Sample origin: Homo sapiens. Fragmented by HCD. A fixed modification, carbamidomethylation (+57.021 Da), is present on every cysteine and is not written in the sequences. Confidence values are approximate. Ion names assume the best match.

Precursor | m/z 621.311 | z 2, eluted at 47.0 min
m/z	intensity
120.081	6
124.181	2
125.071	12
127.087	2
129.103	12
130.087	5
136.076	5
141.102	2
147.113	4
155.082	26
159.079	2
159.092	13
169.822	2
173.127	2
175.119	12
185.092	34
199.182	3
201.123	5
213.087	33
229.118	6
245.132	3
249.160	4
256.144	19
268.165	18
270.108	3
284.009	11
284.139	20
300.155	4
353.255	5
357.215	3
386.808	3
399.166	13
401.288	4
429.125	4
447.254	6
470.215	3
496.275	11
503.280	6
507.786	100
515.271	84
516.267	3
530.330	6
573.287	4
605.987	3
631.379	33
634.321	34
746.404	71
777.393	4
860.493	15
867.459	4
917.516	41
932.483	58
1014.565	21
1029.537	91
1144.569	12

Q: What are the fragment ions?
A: 175.119 y1 | 401.288 y3 | 530.330 y4 | 631.379 y5 | 746.404 y6 | 932.483 y7 | 1029.537 y8 | 515.271 y8(2+) | 1144.569 y9 | 213.087 b2 | 185.092 a2 | 256.144 int. PW-CO | 284.139 int. PW | 399.166 int. DPW | 159.092 immonium W

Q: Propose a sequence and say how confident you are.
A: PDPWDTEILR
Match confidence: 99%
Next best: none found

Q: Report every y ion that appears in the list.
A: y1, y3, y4, y5, y6, y7, y8 and y9.